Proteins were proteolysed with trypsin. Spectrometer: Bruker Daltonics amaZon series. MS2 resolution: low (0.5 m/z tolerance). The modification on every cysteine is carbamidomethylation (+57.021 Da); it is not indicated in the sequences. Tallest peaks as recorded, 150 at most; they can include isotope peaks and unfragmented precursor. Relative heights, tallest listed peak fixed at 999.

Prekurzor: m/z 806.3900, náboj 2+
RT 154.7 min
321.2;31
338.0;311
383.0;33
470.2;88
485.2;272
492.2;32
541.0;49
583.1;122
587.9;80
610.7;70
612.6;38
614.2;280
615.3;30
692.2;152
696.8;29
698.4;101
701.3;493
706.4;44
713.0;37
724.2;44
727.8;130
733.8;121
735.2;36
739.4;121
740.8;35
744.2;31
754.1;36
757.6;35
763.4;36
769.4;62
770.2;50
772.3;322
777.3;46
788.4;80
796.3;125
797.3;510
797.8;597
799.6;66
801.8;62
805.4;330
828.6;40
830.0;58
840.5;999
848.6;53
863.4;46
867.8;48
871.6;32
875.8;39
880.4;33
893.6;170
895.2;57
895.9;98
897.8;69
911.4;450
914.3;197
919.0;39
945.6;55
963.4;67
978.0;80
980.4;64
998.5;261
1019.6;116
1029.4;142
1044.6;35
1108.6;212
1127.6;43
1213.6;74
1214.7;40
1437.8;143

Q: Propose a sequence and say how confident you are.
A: DIGIALDAAASEFYR
Assignment confidence: 0.99

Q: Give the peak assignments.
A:
m/z 321.2: y2-NH3
m/z 338.0: y2
m/z 470.2: b5
m/z 485.2: y3
m/z 583.1: b6
m/z 614.2: y4
m/z 615.3: y4+i
m/z 692.2: y13^2
m/z 698.4: b7
m/z 701.3: y5
m/z 769.4: b8
m/z 772.3: y6
m/z 797.3: parent-H2O^2
m/z 840.5: b9
m/z 893.6: b10-H2O
m/z 911.4: b10
m/z 914.3: y8
m/z 980.4: b11-H2O
m/z 998.5: b11
m/z 1029.4: y9
m/z 1127.6: b12
m/z 1213.6: y11
m/z 1214.7: y11+i
m/z 1437.8: b14

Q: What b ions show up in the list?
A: b5, b6, b7, b8, b9, b10, b11, b12 and b14.

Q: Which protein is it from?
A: Enolase (eno, K0N7R0), residues 236 to 250.

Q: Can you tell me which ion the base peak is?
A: Ion b9 is the peak at m/z 840.5: the first 9 residues (DIGIALDAA), charge 1+.